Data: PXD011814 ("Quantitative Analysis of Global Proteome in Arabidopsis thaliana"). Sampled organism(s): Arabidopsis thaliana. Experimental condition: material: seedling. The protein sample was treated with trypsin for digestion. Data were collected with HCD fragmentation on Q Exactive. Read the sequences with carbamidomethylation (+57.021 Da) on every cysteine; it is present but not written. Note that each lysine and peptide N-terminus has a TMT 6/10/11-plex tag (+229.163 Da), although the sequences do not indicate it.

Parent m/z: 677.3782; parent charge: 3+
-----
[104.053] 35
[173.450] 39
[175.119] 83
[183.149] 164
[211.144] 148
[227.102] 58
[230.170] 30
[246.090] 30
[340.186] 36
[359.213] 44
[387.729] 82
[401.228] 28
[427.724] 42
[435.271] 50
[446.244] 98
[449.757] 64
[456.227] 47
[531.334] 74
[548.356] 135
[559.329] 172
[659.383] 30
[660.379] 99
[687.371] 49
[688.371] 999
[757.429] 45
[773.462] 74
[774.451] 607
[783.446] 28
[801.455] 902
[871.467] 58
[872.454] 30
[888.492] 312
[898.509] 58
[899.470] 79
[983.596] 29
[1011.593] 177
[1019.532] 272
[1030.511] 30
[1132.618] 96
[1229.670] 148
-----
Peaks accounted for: 175.119 y1+, 435.271 y3+, 548.356 y4+, 774.451 y6+, 387.729 y6++, 888.492 y7+, 1019.532 y8+, 1132.618 y9+, 1229.670 y10+, 359.213 b1+, 446.244 b2+, 559.329 b3+, 688.371 b4+, 801.455 b5+, 898.509 b6+, 1011.593 b7+, 659.383 y5-H2O+, 757.429 y6-NH3+, 871.467 y7-NH3+, 783.446 b5-H2O+, 531.334 a3+, 660.379 a4+, 773.462 a5+, 983.596 a7+, 183.149 int(LP-CO), 211.144 int(LP), 227.102 int(PE), 246.090 int(MN), 340.186 int(ELP), 456.227 int(PLMN), 104.053 imm(M), 230.170 tag ion
First choice: ESIELPLMNPELFLR
Match confidence: 99%
Theoretical neutral mass: 2029.1121 Da
Share of listed intensity explained: 94%
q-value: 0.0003
Residues the ladder does not order: P10-E11, F13-L14